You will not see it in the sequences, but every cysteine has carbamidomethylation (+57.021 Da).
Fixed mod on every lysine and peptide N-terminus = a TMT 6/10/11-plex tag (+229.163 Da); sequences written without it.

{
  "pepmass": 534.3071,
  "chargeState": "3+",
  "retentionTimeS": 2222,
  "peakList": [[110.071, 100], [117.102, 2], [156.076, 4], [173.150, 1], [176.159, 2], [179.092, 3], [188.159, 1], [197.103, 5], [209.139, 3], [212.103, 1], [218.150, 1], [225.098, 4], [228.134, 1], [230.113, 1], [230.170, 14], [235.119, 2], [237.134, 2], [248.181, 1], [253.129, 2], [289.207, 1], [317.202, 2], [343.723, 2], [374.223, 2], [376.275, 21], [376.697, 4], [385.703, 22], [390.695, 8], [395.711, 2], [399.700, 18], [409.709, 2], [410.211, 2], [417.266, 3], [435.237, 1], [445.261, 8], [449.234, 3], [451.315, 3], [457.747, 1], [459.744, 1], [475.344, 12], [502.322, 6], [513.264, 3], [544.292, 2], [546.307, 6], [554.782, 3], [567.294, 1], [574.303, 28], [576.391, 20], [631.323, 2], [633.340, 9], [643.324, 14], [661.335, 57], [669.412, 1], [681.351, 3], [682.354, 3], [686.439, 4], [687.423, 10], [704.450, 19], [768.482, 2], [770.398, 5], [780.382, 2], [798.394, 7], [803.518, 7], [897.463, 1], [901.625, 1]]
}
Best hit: SGAESHVQTVK
Probability correct: 99%
Modifications: only the fixed ones
Molecular formula: C63[13C]8H119N17[15N]2O22
Mass error: +0.5 ppm
Share of listed intensity explained: 84%
Cleavages seen: 10 of 10
Precursor neutral mass: 1599.899 Da
Cleavage: one end was not made by the enzyme
Residues whose order the peaks leave open: none
Marked peaks: 110.07 = imm(H) | 197.10 = int(SH-CO) | 209.14 = int(HV-CO) | 212.10 = int(QT-H2O) | 225.10 = int(SH) | 228.13 = int(VQ) | 230.11 = int(QT) | 230.17 = cleaved tag | 237.13 = int(HV) | 289.21 = a1 | 317.20 = b1 | 343.72 = y4-H2O^2+ | 374.22 = b2 | 376.28 = y1 | 390.70 = b6-H2O^2+ | 399.70 = b6^2+ | 417.27 = a3 | 445.26 = b3 | 449.23 = b7^2+ | 475.34 = y2 | 513.26 = b8^2+ | 546.31 = a4 | 554.78 = b9-H2O^2+ | 574.30 = b4 | 576.39 = y3 | 633.34 = a5 | 643.32 = b5-H2O | 661.34 = b5 | 686.44 = y4-H2O | 687.42 = y4-NH3 | 704.45 = y4 | 770.40 = a6 | 780.38 = b6-H2O | 798.39 = b6 | 803.52 = y5 | 897.46 = b7

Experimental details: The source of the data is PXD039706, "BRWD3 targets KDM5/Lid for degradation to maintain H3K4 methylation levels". Sample from Drosophila melanogaster. 18-24 h embryos lysed in NP40 buffer; anti-HA magnetic bead IP; methanol/chloroform precipitation, trypsin digestion, TMT10plex labelling, pooled; MudPIT (C18/SCX) nanoLC-MS/MS with data-dependent HCD on Orbitrap. Experimental condition: material: embryos; time: 18-24 h after egg laying; extract: anti-HA immunoprecipitation; mixed conditions: BRWD3-HA IP and Oregon-R control IP, 3 replicates each. For digestion, trypsin was used. MS/MS on Orbitrap Fusion, fragmentation by HCD.